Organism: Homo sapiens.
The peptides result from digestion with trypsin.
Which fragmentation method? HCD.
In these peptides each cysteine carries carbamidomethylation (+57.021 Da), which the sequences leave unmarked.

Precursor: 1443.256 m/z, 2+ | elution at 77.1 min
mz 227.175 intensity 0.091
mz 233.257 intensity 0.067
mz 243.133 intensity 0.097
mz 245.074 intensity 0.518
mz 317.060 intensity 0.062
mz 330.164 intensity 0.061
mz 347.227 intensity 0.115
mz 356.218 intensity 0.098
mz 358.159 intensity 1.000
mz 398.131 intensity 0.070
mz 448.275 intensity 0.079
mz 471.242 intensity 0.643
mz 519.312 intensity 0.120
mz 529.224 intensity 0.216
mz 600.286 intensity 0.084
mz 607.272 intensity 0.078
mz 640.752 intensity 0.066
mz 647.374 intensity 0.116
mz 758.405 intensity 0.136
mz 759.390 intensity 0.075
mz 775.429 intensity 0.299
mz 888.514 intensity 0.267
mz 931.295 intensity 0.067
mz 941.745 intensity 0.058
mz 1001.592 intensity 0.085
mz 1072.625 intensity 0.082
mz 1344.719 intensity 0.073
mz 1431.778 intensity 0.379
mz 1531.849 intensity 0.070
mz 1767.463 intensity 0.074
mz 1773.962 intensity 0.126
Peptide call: DELILEGNDIELVSNSAALIQQATTVK isolated at M+1 (0.90)
Monoisotopic mass: 2883.5077 Da | Explained intensity: 78% | Protein: Large ribosomal subunit protein uL6 (RPL9, P32969) | Residues: 142-168 | Taxon: Homo sapiens | Order taken from the database: D1-E2, L5-V13, S14-A17, T25-K27
Fragment matches:
mz 227.175 intensity 0.091 <int LI>
mz 233.257 intensity 0.067 <n/a>
mz 243.133 intensity 0.097 <int EL>
mz 245.074 intensity 0.518 <b2>
mz 317.060 intensity 0.062 <n/a>
mz 330.164 intensity 0.061 <a3>
mz 347.227 intensity 0.115 <y3>
mz 356.218 intensity 0.098 <int ELI>
mz 358.159 intensity 1.000 <b3>
mz 398.131 intensity 0.070 <n/a>
mz 448.275 intensity 0.079 <y4>
mz 471.242 intensity 0.643 <b4>
mz 519.312 intensity 0.120 <y5>
mz 529.224 intensity 0.216 <n/a>
mz 600.286 intensity 0.084 <n/a>
mz 607.272 intensity 0.078 <n/a>
mz 640.752 intensity 0.066 <n/a>
mz 647.374 intensity 0.116 <y6>
mz 758.405 intensity 0.136 <y7-NH3>
mz 759.390 intensity 0.075 <n/a>
mz 775.429 intensity 0.299 <y7>
mz 888.514 intensity 0.267 <y8>
mz 931.295 intensity 0.067 <n/a>
mz 941.745 intensity 0.058 <n/a>
mz 1001.592 intensity 0.085 <y9>
mz 1072.625 intensity 0.082 <y10>
mz 1344.719 intensity 0.073 <n/a>
mz 1431.778 intensity 0.379 <y14>
mz 1531.849 intensity 0.070 <n/a>
mz 1767.463 intensity 0.074 <n/a>
mz 1773.962 intensity 0.126 <n/a>